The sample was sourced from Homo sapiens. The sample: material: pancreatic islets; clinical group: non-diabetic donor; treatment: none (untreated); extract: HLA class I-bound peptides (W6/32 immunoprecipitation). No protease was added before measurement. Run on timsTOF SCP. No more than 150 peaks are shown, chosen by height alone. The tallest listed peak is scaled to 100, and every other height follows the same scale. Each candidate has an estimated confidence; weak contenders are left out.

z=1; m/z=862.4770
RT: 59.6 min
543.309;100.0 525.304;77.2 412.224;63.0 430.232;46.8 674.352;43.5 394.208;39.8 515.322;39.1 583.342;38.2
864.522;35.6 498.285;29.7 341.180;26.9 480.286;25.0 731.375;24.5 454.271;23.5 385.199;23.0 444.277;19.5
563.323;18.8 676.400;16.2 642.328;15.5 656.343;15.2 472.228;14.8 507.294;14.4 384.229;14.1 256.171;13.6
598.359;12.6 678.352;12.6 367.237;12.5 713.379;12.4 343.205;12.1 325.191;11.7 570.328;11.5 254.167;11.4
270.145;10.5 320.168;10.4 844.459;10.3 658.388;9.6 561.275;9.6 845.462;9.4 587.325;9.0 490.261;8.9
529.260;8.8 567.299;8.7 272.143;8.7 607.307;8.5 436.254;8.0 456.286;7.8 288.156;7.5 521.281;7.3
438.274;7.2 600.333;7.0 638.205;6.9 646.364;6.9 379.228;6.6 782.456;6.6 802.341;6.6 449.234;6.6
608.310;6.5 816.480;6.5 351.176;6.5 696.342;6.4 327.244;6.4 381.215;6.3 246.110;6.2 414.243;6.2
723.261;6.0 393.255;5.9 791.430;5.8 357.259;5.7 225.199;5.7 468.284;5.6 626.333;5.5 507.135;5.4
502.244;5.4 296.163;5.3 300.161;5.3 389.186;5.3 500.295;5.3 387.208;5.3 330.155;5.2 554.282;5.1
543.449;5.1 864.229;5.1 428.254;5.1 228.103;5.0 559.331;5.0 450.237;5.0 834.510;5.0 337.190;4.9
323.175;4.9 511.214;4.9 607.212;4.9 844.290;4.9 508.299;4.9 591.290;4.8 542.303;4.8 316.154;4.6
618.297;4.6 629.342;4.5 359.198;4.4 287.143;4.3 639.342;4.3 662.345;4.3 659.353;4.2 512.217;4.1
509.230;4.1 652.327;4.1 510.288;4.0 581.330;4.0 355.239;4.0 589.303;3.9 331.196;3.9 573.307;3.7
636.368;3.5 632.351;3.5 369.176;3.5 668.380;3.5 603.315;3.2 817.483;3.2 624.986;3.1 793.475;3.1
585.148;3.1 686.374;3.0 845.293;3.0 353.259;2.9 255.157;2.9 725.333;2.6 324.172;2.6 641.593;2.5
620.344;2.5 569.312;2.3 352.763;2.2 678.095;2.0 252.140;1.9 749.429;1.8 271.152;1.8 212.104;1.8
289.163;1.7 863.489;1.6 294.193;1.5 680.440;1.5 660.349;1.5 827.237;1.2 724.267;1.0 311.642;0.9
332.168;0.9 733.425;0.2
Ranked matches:
#1 ALASSLMGL (99%)
Modified residues: none; From protein: Rab GDP dissociation inhibitor beta (GDI2, P50395); Position in protein: 126-134; Organism: Homo sapiens; Neutral mass: 861.470 Da
Identified fragments: b6 (543.309), b6-H2O (525.304), b5-H2O (412.224), b5 (430.232), b7 (674.352), a6 (515.322), b8 (731.375), b7-H2O (656.343), b3 (256.171), y7 (678.352), b8-H2O (713.379), b4 (343.205), b4-H2O (325.191), int(SSL-H2O) (270.145), y3 (320.168), parent-H2O (844.459), parent-H2O iso1 (845.462), y6 (607.307), int(SSL) (288.156), a7 (646.364), y6 iso1 (608.310), int(ASS) (246.110), y8 (791.430), int(SLMG) (389.186), int(ASS-H2O) (228.103), int(LASS) (359.198), y6-H2O (589.303), int(SSL-H2O) iso1 (271.152), int(SSL) iso1 (289.163), int(SLM) (332.168)